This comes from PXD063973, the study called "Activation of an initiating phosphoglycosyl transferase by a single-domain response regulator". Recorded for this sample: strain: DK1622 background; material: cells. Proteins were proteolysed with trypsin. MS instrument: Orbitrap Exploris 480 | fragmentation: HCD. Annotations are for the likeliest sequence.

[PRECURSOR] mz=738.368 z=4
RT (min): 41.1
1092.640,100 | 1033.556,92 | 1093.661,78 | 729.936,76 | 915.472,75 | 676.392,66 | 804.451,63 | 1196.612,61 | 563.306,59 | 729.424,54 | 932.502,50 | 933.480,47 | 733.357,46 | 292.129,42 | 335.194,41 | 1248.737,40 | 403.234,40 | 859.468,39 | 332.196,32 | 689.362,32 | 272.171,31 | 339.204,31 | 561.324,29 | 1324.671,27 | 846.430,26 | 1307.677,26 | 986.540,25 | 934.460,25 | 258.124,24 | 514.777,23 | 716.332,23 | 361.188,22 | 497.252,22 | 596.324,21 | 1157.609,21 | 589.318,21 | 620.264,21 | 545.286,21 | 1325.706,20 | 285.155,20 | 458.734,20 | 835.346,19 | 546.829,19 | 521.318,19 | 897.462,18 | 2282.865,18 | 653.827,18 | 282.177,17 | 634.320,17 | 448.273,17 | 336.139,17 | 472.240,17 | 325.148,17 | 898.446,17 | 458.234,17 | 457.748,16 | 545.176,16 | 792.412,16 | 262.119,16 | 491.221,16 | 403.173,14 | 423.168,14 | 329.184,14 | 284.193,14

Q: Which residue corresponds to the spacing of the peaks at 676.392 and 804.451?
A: Gap of 128.059 observed, consistent with residue mass 128.059 for glutamine (Q).

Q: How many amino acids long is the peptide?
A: 26 amino acid residues.

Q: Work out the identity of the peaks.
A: y3 = 335.194, y4 = 448.273, y5 = 563.306, y6 = 676.392, y7 = 804.451, y8 = 932.502, y9 = 1033.556, y10 = 1196.612, y11 = 1324.671, b5 = 491.221, b6 = 620.264, b7 = 733.357, b8 = 846.430, b9 = 933.480, y5-H2O = 545.286, y8-H2O 2+ = 457.748, y8-NH3 2+ = 458.234, y11-H2O 2+ = 653.827, b7-NH3 = 716.332, b9-H2O = 915.472, internal SLQ = 329.184, internal MYQ = 423.168

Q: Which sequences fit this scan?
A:
1. AFSNAELLSLQASMYQYTQQLDLTSK [99%]